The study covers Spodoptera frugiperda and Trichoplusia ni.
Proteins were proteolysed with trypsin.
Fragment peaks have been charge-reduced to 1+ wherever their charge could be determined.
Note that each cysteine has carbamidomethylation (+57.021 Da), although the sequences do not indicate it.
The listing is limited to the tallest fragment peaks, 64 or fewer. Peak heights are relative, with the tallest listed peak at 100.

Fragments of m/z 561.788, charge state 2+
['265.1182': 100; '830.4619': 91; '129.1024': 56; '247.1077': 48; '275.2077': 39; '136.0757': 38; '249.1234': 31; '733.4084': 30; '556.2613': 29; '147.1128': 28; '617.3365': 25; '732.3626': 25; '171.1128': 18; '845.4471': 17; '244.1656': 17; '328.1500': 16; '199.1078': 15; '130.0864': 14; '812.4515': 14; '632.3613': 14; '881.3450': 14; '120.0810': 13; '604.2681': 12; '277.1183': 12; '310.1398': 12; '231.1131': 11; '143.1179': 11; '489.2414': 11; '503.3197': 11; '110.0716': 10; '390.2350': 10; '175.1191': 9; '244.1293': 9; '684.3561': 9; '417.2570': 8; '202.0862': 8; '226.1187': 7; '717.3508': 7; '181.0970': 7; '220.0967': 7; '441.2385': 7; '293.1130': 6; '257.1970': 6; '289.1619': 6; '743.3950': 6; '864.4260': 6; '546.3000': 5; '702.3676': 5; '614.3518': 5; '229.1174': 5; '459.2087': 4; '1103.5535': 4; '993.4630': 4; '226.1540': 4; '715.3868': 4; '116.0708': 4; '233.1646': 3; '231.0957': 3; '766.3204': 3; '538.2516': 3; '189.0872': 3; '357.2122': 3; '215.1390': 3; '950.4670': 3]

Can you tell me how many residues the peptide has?
It contains 9 residues.

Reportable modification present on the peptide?
Negative.

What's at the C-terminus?
K = lysine.

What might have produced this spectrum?
EYPTELDKK, 0.99

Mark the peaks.
129.1024: y1-H2O, 130.0864: y1-NH3, 136.0757: Imm-Y, 147.1128: y1, 171.1128: int PT-CO, 181.0970: int PT-H2O, 199.1078: int PT, 229.1174: int LD, 231.0957: int TE, 244.1293: int DK, 257.1970: y2-H2O, 265.1182: a2, 275.2077: y2, 293.1130: b2, 310.1398: int PTE-H2O, 328.1500: int PTE, 357.2122: int LDK, 390.2350: y3, 459.2087: int TELD, 503.3197: y4, 556.2613: int PTELD, 614.3518: y5-H2O, 632.3613: y5, 684.3561: int PTELDK, 733.4084: y6, 812.4515: y7-H2O, 830.4619: y7

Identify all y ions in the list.
y1, y2, y3, y4, y5, y6 and y7.